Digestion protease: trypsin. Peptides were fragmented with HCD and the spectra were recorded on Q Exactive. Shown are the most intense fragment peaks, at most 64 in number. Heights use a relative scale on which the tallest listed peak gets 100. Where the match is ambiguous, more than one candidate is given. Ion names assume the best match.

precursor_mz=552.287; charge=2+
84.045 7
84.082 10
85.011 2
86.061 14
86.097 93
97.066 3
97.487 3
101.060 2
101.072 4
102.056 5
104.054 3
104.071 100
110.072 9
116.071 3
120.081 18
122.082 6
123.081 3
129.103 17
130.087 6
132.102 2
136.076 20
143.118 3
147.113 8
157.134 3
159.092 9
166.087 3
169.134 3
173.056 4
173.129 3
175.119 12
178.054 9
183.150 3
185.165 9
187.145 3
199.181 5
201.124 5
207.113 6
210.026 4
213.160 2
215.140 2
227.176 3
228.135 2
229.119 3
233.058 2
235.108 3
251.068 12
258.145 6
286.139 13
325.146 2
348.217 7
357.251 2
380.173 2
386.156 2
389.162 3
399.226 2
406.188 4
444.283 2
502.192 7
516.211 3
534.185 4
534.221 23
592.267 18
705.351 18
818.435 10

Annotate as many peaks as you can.
- 84.045: imm Q-NH3
- 86.097: imm L/I
- 101.072: imm Q
- 159.092: imm W
- 173.056: b(2)
- 175.119: y(1)
- 258.145: a(3)
- 286.139: b(3)
- 389.162: y(3)-NH3
- 399.226: b(4)
- 406.188: y(3)
- 592.267: y(4)
- 705.351: y(5)
- 818.435: y(6)

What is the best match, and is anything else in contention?
* DGLLLWCQR | 99%

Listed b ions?
b2, b3 and b4.